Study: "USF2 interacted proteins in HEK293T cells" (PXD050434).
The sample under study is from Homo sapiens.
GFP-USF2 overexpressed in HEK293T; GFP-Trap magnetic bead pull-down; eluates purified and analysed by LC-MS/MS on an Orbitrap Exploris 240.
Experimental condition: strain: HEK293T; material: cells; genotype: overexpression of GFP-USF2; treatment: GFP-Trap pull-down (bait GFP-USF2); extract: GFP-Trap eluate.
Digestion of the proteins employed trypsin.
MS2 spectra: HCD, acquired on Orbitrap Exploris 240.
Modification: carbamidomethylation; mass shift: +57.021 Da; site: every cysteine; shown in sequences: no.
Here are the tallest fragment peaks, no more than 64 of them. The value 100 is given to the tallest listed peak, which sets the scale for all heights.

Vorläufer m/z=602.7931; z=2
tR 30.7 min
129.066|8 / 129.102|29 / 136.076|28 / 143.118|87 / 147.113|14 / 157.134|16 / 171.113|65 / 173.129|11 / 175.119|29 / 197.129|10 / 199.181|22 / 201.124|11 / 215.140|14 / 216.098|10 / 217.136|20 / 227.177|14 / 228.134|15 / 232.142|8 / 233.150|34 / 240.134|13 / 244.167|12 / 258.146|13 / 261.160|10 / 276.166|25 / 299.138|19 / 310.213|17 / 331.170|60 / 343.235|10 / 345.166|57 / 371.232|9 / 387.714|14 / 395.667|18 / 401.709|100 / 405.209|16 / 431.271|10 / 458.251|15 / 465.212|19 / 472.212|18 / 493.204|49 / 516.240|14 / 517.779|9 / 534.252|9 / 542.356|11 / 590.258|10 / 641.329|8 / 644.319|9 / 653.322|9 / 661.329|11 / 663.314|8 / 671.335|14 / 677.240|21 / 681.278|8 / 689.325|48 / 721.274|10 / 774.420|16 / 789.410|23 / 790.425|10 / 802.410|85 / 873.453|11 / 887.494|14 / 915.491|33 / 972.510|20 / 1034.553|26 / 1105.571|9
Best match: not identified
Neutral mass: 1203.572 Da